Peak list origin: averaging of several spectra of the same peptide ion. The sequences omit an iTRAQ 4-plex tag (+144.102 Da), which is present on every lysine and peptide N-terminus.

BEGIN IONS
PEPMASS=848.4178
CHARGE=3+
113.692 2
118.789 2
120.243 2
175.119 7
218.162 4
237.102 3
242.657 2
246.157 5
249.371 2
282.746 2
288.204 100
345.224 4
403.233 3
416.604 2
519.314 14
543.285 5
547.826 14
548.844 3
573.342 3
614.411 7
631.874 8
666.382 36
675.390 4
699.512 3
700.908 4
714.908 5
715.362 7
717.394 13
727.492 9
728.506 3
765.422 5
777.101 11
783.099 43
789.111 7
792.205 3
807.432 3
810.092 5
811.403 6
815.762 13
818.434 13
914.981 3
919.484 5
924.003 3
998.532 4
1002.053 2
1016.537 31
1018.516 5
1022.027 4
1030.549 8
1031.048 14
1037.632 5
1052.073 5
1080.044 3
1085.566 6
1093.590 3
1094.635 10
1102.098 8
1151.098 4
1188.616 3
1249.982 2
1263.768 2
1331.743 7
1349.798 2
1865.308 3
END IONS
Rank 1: TVIRLPSGS[Phospho]GPAS[Phospho]PTTGSAVDIR
ID confidence: 60%
Close rivals: TVIRLPS[Phospho]GSGPAS[Phospho]PTTGSAVDIR, probability 35%
Explained peaks (first sequence):
y1: 175.12
a1: 218.16
b1: 246.16
y2: 288.20
b2: 345.22
y3: 403.23
b9-H3PO4(2+): 519.31
y11-H3PO4(2+): 543.29
b10-H3PO4(2+): 547.83
y5: 573.34
b4: 614.41
b12-H3PO4(2+): 631.87
b13-H3PO4(2+): 715.36
y7: 717.39
b5: 727.49
b5 13C: 728.51
p-H3PO4(3+): 815.76
y8: 818.43
y9: 919.48
y10-H2O: 998.53
y10: 1016.54
b20-H3PO4(2+): 1022.03
b9-H3PO4: 1037.63
y11-H3PO4: 1085.57
b10-H3PO4: 1094.64

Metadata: Sampled organism(s): Mus musculus. Fragmentation by HCD.